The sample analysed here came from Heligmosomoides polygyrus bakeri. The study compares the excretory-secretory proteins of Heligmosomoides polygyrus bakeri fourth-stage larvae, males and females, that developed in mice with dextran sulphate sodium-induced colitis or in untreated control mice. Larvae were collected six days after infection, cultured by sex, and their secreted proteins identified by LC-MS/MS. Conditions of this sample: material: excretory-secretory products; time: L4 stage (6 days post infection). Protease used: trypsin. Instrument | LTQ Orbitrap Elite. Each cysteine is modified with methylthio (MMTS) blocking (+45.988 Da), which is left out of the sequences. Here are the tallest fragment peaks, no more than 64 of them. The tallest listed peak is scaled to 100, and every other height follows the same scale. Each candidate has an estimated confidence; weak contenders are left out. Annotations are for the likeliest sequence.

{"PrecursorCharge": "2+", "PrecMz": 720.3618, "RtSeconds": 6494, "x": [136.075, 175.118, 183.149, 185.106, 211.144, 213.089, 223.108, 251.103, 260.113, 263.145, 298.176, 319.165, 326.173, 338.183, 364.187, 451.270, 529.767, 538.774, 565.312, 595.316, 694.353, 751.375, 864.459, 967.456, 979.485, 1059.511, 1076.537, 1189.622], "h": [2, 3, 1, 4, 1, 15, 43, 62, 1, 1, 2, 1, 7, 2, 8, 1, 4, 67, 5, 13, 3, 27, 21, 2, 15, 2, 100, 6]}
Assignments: 175.118 y1, 338.183 y2, 451.270 y3, 565.312 y4, 694.353 y5, 751.375 y6, 864.459 y7, 979.485 y8, 1076.537 y9, 538.774 y9^2, 1189.622 y10, 595.316 y10^2, 251.103 b2, 364.187 b3, 1059.511 y9-17, 529.767 y9-18^2, 223.108 a2, 183.149 internal LP-28, 211.144 internal LP, 213.089 internal PD, 326.173 internal LPD, 136.075 Imm-Y
Hits:
  SYLPDIGENLYR - firm, 99%
Chemical formula: C65H98N16O21
Error: -0.1 ppm
Explained intensity: 97%
Bonds covered: 10 of 11
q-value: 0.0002
Species: Heligmosomoides polygyrus